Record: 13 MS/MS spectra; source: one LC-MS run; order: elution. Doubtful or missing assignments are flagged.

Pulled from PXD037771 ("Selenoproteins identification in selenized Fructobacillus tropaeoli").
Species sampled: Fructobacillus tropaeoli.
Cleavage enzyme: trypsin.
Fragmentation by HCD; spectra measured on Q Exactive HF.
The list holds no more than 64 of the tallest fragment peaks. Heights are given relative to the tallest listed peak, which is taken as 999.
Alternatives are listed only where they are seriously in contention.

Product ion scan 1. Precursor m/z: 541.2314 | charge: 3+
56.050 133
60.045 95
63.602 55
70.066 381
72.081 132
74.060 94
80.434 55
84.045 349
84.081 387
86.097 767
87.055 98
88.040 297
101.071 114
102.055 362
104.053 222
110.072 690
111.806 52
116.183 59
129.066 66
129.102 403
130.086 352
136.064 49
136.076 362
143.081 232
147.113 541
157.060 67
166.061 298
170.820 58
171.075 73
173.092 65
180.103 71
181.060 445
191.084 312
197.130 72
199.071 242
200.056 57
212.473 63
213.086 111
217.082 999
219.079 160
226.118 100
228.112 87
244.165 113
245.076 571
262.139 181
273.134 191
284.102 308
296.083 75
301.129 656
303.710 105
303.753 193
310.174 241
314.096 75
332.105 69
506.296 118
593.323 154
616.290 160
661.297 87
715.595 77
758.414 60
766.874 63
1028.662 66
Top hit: DESMENDAHSPVYK
Reliability: high
Alternative assignments: none
Annotation: y1 147.113, y1(2+) 74.060, y2 310.174, y4 506.296, y5 593.323, b2 245.076, b3 332.105, y1-18 129.102, y1-17 130.086, b3-18 314.096, a1 88.040, a2 217.082, internal-SM-28 191.084, internal-PV 197.130, internal-SM 219.079, Imm-S 60.045, Imm-P 70.066, Imm-V 72.081, Imm-E-18 84.045, Imm-K-17 84.081, Imm-N 87.055, Imm-E 102.055, Imm-M 104.053, Imm-H 110.072, Imm-Y 136.076

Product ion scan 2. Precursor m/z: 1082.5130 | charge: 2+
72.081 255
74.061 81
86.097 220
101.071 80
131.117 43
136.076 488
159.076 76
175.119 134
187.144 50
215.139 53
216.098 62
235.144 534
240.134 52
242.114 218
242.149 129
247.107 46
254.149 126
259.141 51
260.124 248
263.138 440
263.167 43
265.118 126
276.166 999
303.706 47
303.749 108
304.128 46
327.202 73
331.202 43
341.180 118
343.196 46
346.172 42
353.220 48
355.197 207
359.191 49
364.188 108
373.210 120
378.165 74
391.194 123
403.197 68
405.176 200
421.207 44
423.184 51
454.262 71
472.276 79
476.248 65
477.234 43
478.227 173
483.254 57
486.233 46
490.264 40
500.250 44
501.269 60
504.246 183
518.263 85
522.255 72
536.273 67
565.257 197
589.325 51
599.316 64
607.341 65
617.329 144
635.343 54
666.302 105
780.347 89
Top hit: VYTGTLQSGSYVQNTSSDTR
Reliability: very high
Alternative assignments: none
Annotation: y1 175.119, y2 276.166, y3 391.194, y4 478.227, y5 565.257, y6 666.302, y7 780.347, b2 263.138, b3 364.188, b4 421.207, b5 522.255, b6 635.343, y2-17 259.141, b3-18 346.172, b4-18 403.197, b5-18 504.246, b6-18 617.329, a2 235.144, a6 607.341, internal-TG 159.076, internal-TL-28 187.144, internal-TL 215.139, internal-QS 216.098, internal-TGT-18 242.114, internal-LQ 242.149, internal-YT-18 247.107, internal-TGT 260.124, internal-YT 265.118, internal-TLQ 343.196, internal-TGTL 373.210, internal-YTGT 423.184, Imm-V 72.081, Imm-T 74.061, Imm-L/I 86.097, Imm-Q 101.071, Imm-Y 136.076

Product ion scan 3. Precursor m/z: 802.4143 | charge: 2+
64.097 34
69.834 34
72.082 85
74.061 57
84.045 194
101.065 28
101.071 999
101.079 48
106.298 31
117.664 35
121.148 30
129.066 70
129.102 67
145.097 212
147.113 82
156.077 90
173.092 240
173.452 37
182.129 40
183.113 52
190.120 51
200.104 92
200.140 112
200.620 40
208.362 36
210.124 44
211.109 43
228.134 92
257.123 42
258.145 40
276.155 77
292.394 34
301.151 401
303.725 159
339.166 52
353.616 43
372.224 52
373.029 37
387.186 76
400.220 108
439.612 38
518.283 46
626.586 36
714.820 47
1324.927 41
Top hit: TAQVQSEQTLLEEK
Reliability: high
Alternative assignments: none
Annotation: y1 147.113, y2 276.155, y4 518.283, b2 173.092, b3 301.151, b4 400.220, y1-18 129.102, y2-18 258.145, y3-18 387.186, a1 74.061, a2 145.097, a4 372.224, Imm-V 72.082, Imm-E-18 84.045, Imm-Q 101.071

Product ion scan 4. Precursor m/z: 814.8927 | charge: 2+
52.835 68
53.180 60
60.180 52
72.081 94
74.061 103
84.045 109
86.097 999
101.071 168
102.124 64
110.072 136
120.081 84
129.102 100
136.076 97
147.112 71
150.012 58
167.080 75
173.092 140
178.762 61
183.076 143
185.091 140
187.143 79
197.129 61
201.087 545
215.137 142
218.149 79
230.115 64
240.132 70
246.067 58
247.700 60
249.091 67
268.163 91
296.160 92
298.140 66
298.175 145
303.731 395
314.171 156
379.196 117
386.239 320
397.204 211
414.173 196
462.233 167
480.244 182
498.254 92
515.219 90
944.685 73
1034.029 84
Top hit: EALTTLVEEQTHGNS
Reliability: high
Alternative assignments: none
Annotation: y4 414.173, y5 515.219, b2 201.087, b3 314.171, b2-18 183.076, b3-18 296.160, b4-18 397.204, b5-18 498.254, a2 173.092, internal-QT 230.115, Imm-V 72.081, Imm-T 74.061, Imm-E-18 84.045, Imm-L/I 86.097, Imm-Q 101.071, Imm-H 110.072

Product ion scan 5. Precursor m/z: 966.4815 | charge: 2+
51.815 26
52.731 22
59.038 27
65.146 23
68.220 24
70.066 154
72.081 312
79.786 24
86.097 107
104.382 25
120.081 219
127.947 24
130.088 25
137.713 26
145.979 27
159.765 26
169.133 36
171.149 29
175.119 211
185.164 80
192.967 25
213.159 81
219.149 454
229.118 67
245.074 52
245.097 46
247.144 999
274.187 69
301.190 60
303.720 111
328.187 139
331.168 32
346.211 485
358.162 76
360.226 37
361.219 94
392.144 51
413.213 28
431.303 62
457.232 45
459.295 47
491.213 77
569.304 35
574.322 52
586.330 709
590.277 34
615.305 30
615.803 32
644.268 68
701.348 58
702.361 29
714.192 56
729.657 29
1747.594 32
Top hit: FVVLDEPM(+15.99)NGLDPQSVR
Reliability: very high
Alternative assignments: none
Annotation: y1 175.119, y2 274.187, y3 361.219, y5 586.330, y11(2+) 615.305, b2 247.144, b3 346.211, b4 459.295, b5 574.322, y5-17 569.304, a2 219.149, a4 431.303, internal-VL-28 185.164, internal-VL 213.159, internal-LD 229.118, internal-PM(+15.99) 245.097, internal-VLD 328.187, internal-LDE 358.162, internal-PM(+15.99)NGLD 644.268, Imm-P 70.066, Imm-V 72.081, Imm-L/I 86.097, Imm-F 120.081, y11(2+) M+1 615.803

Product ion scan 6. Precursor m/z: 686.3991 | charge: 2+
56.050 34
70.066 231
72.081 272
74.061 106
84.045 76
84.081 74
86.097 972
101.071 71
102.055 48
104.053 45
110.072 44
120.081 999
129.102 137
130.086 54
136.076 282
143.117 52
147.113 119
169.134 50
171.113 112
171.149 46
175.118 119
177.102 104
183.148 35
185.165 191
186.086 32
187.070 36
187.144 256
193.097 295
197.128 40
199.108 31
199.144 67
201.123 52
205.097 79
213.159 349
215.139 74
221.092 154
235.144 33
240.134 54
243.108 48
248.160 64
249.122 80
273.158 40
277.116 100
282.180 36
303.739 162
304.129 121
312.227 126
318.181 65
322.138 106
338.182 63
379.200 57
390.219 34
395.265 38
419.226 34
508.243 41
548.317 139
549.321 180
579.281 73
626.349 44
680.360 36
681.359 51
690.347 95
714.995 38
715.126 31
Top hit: IVVVTVAPIDM(+15.99)AK
Reliability: high
Alternative assignments: none
Annotation: y1 147.113, y6 690.347, b2 213.159, b3 312.227, y1-18 129.102, y1-17 130.086, y2-17 201.123, y6-64 626.349, a2 185.165, internal-API 282.180, Imm-P 70.066, Imm-V 72.081, Imm-T 74.061, Imm-K-17 84.081, Imm-L/I 86.097, Imm-M 104.053
Likely interfering peptide: GYTIDQLAEMTK, 2+, precursor 685.34. Ions: b2 221.092, y2 248.160, b3 322.138, y3 379.200, y4 508.243, y5 579.281

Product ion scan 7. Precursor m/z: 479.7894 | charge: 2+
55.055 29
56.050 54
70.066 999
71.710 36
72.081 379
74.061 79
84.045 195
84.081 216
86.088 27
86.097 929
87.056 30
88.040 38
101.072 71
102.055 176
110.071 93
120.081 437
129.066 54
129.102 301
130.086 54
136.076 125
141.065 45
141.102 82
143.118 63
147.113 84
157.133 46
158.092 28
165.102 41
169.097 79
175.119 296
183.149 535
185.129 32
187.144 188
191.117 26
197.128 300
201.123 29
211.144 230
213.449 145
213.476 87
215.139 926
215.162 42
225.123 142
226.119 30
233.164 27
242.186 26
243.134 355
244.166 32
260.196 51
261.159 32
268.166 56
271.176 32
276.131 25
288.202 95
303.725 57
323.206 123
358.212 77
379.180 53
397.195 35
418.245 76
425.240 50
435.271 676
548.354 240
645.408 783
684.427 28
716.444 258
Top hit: ELAPIFIR
Reliability: very high
Alternative assignments: none
Annotation: y1 175.119, y2 288.202, y3 435.271, y4 548.354, y5 645.408, y5(2+) 323.206, y6 716.444, b2 243.134, y1-17 158.092, y2-17 271.176, y3-17 418.245, b2-18 225.123, a1 102.055, a2 215.139, internal-AP-28 141.102, internal-LA-28 157.133, internal-AP 169.097, internal-PI-28 183.149, internal-LA 185.129, internal-PI 211.144, internal-IF-28 233.164, internal-IF 261.159, internal-PIF 358.212, Imm-P 70.066, Imm-E-18 84.045, Imm-L/I 86.097, Imm-F 120.081

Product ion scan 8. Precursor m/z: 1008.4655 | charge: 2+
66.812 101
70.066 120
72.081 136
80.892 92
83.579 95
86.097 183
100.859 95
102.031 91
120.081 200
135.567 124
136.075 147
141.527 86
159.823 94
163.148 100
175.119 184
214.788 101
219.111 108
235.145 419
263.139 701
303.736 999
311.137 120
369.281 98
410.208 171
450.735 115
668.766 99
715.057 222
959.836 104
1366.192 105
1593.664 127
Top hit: VYFAGNAM(+15.99)SPMALDELDR
Reliability: low
Alternative assignments: VYFAGNAMSPM(+15.99)ALDELDR (very low)
Positional isomers that this scan does not fully resolve.
Annotation for the first candidate: y1 175.119, b2 263.139, b3 410.208, a2 235.145, internal-FA 219.111, internal-YF 311.137, Imm-P 70.066, Imm-V 72.081, Imm-L/I 86.097, Imm-F 120.081, Imm-Y 136.075

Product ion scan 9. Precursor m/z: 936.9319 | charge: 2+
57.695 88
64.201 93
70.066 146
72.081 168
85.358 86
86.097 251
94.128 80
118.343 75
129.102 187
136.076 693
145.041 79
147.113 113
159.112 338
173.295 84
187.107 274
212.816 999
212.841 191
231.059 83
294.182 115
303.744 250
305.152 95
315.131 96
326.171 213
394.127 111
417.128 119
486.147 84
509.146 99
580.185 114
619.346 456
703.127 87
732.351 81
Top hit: SVYDDDAYPIDPEVFK
Reliability: high
Alternative assignments: none
Annotation: y1 147.113, y2 294.182, y5 619.346, b2 187.107, y1-18 129.102, a2 159.112, internal-PID 326.171, internal-YDD 394.127, internal-DDDA 417.128, Imm-P 70.066, Imm-V 72.081, Imm-L/I 86.097, Imm-Y 136.076

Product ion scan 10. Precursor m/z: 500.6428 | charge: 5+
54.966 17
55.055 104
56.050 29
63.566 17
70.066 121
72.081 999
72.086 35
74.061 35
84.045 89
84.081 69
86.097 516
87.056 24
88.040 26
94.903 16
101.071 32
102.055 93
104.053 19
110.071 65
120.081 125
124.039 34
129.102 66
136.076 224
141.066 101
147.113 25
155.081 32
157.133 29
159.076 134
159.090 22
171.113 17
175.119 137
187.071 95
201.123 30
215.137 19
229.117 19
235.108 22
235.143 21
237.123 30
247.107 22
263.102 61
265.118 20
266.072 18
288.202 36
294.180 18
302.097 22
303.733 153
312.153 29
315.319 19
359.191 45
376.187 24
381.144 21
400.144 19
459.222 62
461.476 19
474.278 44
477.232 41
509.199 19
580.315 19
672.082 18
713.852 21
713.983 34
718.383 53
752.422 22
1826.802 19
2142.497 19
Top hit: FDLTYVGEDGQDNHRPVMLHR
Reliability: high
Alternative assignments: none
Annotation: y1 175.119, y6 752.422, y9(2+) 580.315, b2 263.102, b3 376.187, b4 477.232, b4-18 459.222, b16-18 1826.802, a2 235.108, internal-GE-28 159.076, internal-GE 187.071, internal-DL-28 201.123, internal-LT 215.137, internal-DL 229.117, internal-TY-28 237.123, internal-TY-18 247.107, internal-TY 265.118, internal-GED 302.097, Imm-P 70.066, Imm-V 72.081, Imm-T 74.061, Imm-E-18 84.045, Imm-L/I 86.097, Imm-N 87.056, Imm-D 88.040, Imm-Q 101.071, Imm-E 102.055, Imm-M 104.053, Imm-H 110.071, Imm-F 120.081, Imm-Y 136.076

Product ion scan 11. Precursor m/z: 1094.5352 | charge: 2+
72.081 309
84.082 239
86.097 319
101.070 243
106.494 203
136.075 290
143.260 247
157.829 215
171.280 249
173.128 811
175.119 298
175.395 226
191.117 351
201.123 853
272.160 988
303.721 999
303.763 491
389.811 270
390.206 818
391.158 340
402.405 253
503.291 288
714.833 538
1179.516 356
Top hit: TVAFGDYGLQATTSSWITNR
Reliability: high
Alternative assignments: none
Annotation: y1 175.119, y3 390.206, y4 503.291, b2 201.123, b3 272.160, a2 173.128, internal-AFGD 391.158, Imm-V 72.081, Imm-L/I 86.097, Imm-Q 101.070, Imm-Y 136.075

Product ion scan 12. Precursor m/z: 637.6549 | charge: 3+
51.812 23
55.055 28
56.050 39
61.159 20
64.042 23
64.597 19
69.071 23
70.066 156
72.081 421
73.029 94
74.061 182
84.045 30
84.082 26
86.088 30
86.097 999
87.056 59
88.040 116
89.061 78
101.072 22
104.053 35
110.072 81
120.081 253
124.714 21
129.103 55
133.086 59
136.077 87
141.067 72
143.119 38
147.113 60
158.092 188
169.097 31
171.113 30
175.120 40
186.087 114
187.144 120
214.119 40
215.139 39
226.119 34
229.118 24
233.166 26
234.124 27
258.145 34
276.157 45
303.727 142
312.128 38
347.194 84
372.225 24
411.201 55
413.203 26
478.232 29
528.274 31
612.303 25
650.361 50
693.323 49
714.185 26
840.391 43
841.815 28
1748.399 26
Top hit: NAGSVVTLDTLFNTMAEK
Reliability: high
Alternative assignments: none
Annotation: y1 147.113, y1(2+) 74.061, y2 276.157, y3 347.194, y4 478.232, y6 693.323, y7 840.391, b2 186.087, b6 528.274, y1-18 129.103, y2-18 258.145, b4-18 312.128, b5-18 411.201, b7-17 612.303, a1 87.056, a2 158.092, internal-TL-28 187.144, internal-TL 215.139, internal-LD 229.118, Imm-V 72.081, Imm-E-18 84.045, Imm-K-17 84.082, Imm-L/I 86.097, Imm-D 88.040, Imm-M 104.053, Imm-F 120.081

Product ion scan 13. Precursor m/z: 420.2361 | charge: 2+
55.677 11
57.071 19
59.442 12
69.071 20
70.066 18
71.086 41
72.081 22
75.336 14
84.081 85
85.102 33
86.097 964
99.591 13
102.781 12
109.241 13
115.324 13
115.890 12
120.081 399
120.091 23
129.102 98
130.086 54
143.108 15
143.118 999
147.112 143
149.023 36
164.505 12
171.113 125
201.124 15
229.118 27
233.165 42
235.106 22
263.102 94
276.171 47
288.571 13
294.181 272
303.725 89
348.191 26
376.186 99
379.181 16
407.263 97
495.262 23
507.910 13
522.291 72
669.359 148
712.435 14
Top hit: GLFDIFK
Reliability: very high
Alternative assignments: none
Annotation: y1 147.112, y2 294.181, y3 407.263, y4 522.291, y5 669.359, b2 171.113, y1-18 129.102, y1-17 130.086, y2-18 276.171, a2 143.118, internal-DI-28 201.124, internal-DI 229.118, internal-FD-28 235.106, internal-FD 263.102, internal-LFD 376.186, Imm-K-17 84.081, Imm-L/I 86.097, Imm-F 120.081